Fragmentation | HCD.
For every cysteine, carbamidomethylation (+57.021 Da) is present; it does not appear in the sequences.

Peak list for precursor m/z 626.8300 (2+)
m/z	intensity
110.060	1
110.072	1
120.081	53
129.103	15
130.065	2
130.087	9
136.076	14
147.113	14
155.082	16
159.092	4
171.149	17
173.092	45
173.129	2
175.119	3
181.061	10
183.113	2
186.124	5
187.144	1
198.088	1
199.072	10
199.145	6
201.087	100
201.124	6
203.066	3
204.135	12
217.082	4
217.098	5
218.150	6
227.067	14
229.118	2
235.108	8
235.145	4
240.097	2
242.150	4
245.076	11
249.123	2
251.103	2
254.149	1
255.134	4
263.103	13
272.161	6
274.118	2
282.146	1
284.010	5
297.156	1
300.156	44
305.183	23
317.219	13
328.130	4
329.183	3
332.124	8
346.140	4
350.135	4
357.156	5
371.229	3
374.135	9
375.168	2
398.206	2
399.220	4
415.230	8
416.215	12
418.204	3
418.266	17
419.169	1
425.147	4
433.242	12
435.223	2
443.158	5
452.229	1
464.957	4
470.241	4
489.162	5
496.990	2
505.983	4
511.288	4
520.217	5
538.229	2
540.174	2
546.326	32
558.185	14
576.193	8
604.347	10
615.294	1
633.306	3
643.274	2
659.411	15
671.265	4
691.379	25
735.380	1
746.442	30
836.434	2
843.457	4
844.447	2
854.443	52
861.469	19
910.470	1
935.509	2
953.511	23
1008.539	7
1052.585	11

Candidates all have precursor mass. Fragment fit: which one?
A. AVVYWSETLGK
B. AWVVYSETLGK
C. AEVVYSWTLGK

Answer: C (AEVVYSWTLGK).

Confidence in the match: firm
Peak annotations: y1-H2O 129.10; y1-NH3 130.09; imm(Y) 136.08; y1 147.11; imm(W) 159.09; internal-VV-CO 171.15; a2 173.09; y2-H2O 186.12; internal-VV 199.15; b2 201.09; internal-EV-CO 201.12; y2 204.14; internal-EV 229.12; internal-YS 251.10; a3 272.16; internal-SW 274.12; b3-H2O 282.15; b3 300.16; y3 317.22; internal-SWT-H2O 357.16; a4 371.23; internal-SWT 375.17; b4 399.22; y4 418.27; internal-YSWT 538.23; y5 604.35; y6 691.38; y7-H2O 836.43; y7 854.44; y8-H2O 935.51; y8 953.51; y9 1052.59